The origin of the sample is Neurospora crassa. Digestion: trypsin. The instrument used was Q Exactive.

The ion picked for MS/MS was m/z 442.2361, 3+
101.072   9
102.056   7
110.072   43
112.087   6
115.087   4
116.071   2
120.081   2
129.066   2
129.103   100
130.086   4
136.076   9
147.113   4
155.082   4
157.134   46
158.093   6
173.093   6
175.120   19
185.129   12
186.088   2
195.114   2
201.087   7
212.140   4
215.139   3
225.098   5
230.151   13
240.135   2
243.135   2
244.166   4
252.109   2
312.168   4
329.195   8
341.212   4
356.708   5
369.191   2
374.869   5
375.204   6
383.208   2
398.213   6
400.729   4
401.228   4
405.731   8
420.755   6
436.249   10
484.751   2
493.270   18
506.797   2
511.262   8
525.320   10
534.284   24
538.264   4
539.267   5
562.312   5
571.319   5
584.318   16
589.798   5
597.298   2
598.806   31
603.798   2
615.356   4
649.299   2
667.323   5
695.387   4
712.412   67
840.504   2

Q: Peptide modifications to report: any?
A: No, there is none to report.

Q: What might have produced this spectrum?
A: KEGAEERPVPGR, 99%

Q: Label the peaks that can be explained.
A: 598.806 [y11++], 534.284 [y10++], 175.120 [y1], 230.151 [a2], 525.320 [y5], 329.195 [y3], 405.731 [y7++], 102.056 [imm(E)], 112.087 [imm(R-NH3)], 158.093 [y1-NH3], 589.798 [y11-H2O++], 312.168 [y3-NH3], 341.212 [y6++], 240.135 [b2-H2O]